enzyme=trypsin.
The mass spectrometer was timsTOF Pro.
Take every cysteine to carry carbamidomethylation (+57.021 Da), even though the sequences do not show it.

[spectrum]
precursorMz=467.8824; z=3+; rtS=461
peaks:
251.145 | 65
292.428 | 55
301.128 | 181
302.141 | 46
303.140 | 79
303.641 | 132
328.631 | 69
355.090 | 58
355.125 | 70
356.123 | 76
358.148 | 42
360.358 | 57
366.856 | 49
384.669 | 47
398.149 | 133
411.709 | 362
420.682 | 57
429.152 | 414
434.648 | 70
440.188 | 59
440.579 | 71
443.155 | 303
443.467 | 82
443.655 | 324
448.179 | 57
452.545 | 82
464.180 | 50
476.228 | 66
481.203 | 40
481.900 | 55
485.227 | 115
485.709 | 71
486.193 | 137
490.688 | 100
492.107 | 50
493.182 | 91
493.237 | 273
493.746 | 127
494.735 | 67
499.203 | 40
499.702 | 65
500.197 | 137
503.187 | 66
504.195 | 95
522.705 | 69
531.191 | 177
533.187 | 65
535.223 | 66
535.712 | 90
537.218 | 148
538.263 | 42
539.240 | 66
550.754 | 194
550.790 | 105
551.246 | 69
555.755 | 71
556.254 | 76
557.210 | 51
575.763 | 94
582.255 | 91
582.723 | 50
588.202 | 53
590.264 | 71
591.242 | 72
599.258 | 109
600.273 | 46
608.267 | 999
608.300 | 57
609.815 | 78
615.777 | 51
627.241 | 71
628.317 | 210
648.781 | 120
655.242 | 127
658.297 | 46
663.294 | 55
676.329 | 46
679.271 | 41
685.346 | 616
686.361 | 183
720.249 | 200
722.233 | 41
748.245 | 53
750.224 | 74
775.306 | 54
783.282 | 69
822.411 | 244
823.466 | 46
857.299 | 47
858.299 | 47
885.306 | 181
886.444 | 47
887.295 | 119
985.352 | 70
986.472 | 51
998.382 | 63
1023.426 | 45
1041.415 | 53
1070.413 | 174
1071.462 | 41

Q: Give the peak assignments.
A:
m/z 628.32: y5
m/z 685.35: y6
m/z 822.41: y7
m/z 411.71: y7^2
m/z 493.24: y8^2
m/z 550.75: y9^2
m/z 608.27: y10^2
m/z 302.14: b3
m/z 599.26: y10-H2O^2
m/z 648.78: y11-H2O^2

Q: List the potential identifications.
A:
#1 SVDDYHGCHLAK	0.99